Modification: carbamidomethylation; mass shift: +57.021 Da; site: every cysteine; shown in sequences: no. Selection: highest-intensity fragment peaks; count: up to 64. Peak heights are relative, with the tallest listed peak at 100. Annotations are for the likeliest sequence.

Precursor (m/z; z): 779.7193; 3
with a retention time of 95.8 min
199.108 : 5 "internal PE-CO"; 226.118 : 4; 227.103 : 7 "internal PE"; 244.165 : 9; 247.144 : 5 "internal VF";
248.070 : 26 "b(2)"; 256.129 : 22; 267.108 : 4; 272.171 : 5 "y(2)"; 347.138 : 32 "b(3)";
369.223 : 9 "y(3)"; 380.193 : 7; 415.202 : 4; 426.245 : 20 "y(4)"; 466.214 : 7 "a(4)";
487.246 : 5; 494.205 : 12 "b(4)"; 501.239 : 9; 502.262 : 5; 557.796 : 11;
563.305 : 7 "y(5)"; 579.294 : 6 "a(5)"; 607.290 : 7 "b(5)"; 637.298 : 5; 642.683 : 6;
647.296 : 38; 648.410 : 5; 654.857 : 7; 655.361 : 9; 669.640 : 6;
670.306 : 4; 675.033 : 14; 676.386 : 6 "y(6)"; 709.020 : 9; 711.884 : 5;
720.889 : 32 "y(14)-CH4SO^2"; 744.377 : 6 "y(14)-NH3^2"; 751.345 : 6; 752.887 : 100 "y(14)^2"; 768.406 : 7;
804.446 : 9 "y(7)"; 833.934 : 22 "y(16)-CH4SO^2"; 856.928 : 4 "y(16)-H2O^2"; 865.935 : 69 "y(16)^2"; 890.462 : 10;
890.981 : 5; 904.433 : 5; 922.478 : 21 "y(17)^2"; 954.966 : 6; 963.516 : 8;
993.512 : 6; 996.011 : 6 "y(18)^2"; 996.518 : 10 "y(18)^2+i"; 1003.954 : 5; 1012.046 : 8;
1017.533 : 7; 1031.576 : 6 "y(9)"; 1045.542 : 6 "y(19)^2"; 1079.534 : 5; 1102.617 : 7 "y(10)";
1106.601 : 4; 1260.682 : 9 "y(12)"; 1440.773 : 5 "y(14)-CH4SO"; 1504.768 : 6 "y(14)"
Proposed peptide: SCVFLPEPM[+15.9949]GTANIQLHGPPR [very strong]
Mods: oxidation on M9 | Molecular formula: C102H161N29O30S2 | Calculated mass: 2336.1406 Da | Precursor mass error: -1.9 ppm | Explained intensity: 64% | Backbone bonds with an ion: 14 of 20 | Protein match: Basigin (BSG, P35613) | Protein's organism: Homo sapiens | Measured neutral mass: 2336.136 Da | Order taken from the database: S1-C2, P6-E7, P8-M9, G10-T11, N13-I14, P20-R21

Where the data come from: Sample from Homo sapiens. Sample details: run type: fraction series; material: cell lysate tryptic digest; method: 2D SCX-RP UHPLC-MS/MS, long gradients; fraction: SCX 500 mM salt step. Precursor fragmentation: HCD.